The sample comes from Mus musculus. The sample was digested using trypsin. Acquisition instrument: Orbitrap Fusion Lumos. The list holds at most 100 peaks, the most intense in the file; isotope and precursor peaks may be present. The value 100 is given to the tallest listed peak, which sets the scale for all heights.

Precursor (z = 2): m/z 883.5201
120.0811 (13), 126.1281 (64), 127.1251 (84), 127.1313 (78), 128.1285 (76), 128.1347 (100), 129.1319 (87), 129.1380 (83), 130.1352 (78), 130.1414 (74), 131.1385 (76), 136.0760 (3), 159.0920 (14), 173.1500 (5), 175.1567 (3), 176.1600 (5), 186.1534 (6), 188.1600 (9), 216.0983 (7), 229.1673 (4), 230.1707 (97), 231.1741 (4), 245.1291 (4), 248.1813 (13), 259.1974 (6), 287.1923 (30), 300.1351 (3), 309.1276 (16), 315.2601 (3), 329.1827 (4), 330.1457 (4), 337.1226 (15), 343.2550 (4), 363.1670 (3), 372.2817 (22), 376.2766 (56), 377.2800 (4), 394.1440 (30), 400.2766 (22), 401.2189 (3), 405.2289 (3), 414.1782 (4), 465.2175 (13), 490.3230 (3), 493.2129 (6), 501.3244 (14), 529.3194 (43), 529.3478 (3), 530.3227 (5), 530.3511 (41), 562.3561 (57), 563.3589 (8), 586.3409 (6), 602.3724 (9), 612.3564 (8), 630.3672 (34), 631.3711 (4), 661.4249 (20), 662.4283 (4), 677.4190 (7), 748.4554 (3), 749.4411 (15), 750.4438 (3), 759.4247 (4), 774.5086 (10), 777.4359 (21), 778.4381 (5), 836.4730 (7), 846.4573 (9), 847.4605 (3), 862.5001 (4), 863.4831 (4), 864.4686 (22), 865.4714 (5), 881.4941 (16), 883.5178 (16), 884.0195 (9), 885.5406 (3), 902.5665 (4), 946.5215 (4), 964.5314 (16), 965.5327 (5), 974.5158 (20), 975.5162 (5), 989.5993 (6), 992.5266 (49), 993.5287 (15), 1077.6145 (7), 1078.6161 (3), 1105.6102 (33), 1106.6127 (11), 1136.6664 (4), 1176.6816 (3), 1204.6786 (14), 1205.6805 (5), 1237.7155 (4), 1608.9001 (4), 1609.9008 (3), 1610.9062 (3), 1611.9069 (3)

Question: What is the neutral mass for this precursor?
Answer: With 1.00728 as the proton mass, (m/z − 1.00728) × 2 = 1765.026 Da.

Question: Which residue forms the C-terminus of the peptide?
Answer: It is lysine (K).

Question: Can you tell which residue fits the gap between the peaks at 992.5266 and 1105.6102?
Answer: The spacing comes out at 113.0836. That corresponds to leucine or isoleucine (L/I), residue mass 113.0841.

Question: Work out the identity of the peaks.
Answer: 128.13: tag reporter | 230.17: cleaved tag | 129.13: tag reporter | 127.13: tag reporter | 129.14: tag reporter | 130.14: tag reporter | 127.13: tag reporter | 131.14: tag reporter | 128.13: tag reporter | 130.14: tag reporter | 126.13: tag reporter | 562.36: y2 | 376.28: y1 | 992.53: b7 | 529.32: b3 | 630.37: b4 | 1105.61: b8 | 287.19: b1 | 864.47: b6 | 372.28: a2 | 400.28: b2 | 777.44: b5 | 661.42: y3 | 974.52: b7-H2O | 883.52: prec^2 | 964.53: a7 | 993.53: b7 isotope | 749.44: a5 | 159.09: imm W | 501.32: a3 | 1204.68: b9 | 120.08: imm F | 1106.61: b8 isotope | 774.51: y4 | 602.37: a4 | 884.02: prec^2 isotope | 846.46: b6-H2O | 612.36: b4-H2O | 563.36: y2 isotope | 1077.61: a8 | 836.47: a6 | 216.10: internal SQ | 989.60: y6 | 259.20: a1 | 865.47: b6 isotope | 965.53: a7 isotope | 778.44: b5 isotope | 1205.68: b9 isotope | 975.52: b7-H2O isotope | 530.32: b3 isotope | 329.18: internal SQL | 759.42: b5-H2O | 902.57: y5 | 1136.67: y7 | 377.28: y1 isotope | 631.37: b4 isotope | 231.17: cleaved tag isotope | 662.43: y3 isotope | 1237.72: y8 | 750.44: a5 isotope | 847.46: b6-H2O isotope | 885.54: y5-NH3 | 363.17: internal FSQ | 1176.68: a9 | 1078.62: a8 isotope

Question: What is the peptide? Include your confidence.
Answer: [TMT6plex]-GLETFSQLVWK[TMT6plex]
Confidence in the match: 99%
Lower-ranked matches: none found